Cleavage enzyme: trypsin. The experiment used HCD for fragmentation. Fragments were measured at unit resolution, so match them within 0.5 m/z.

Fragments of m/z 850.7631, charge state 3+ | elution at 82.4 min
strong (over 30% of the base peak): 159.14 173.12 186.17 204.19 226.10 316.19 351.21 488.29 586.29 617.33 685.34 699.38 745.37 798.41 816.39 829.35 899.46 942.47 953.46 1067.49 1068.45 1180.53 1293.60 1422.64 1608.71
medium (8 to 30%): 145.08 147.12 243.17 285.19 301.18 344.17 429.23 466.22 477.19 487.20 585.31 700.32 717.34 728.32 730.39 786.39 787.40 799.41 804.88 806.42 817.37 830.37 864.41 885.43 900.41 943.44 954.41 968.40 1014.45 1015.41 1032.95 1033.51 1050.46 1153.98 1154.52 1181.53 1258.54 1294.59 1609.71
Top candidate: (carb)-TVGGKEDVIWELLNHAQEHFGK
Estimated probability: 90%
Formula: C114H172N32O35 | Bonds covered: 20 of 21 | Order not fixed by the main ion series: G4-K5
Interpreted peaks:
159.14  Imm-W
1067.49  y9
351.21  y3
816.39  y7
798.41  y7-H2O
953.46  y8
204.19  y2
1180.53  y10
488.29  y4
1608.71  y13
226.10  b2-H2O
186.17  y2-H2O
1293.60  y11
942.47  b9
1422.64  y12
1068.45  y9 iso1
745.37  y6
829.35  b8
617.33  y5
954.41  y8 iso1
1153.98  y20^2
145.08  b1
1181.53  y10 iso1
730.39  b7
943.44  b9 iso1
1050.46  y9-NH3
477.19  y8^2
728.32  y6-NH3
817.37  y7 iso1
1609.71  y13 iso1
1294.59  y11 iso1
301.18  b3
968.40  y16^2
804.88  y13^2
1033.51  y17^2
147.12  y1